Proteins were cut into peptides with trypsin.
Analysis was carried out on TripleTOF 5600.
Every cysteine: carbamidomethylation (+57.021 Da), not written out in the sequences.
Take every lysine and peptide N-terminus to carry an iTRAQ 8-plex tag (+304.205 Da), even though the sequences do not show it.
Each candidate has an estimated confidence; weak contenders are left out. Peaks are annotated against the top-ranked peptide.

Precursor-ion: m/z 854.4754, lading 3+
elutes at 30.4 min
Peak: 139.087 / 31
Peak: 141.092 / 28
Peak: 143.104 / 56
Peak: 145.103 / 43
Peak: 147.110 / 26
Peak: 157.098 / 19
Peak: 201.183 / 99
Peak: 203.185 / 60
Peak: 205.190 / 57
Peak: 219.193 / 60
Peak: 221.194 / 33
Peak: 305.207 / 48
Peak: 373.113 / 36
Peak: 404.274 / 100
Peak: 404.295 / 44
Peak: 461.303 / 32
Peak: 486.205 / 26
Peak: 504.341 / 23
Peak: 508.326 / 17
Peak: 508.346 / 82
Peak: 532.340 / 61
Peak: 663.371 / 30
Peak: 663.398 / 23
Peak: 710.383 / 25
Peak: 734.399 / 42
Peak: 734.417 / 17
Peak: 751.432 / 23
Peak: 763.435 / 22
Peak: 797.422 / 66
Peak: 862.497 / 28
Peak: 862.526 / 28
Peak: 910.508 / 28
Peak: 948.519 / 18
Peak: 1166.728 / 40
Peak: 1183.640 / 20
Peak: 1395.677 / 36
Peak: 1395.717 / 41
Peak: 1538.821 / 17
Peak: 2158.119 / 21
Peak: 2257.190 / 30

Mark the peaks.
mz,ion
508.346,y2 +GK
797.422,y5 +SSD
910.508,y6 +I
1183.640,y8 +CI
1395.717,y10 +PD
2158.119,y15
404.274,b1 +V
461.303,b2 +G
532.340,b3 +A
663.371,b4 +M
734.417,b5 +A
1166.728,b6 +K
1538.821,b9 +PDC
504.341,a3
486.205,PDCI internal

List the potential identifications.
VGAMAKPDCIISSDGK
Confidence: 99%

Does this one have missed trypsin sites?
No.

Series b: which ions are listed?
b1, b2, b3, b4, b5, b6 and b9.

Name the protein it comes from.
Fatty acid binding protein 5 (A0ABI7W789), residues 230 to 245; the same sequence is also encoded elsewhere (other genes: 7).

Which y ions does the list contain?
y2, y5, y6, y8, y10 and y15.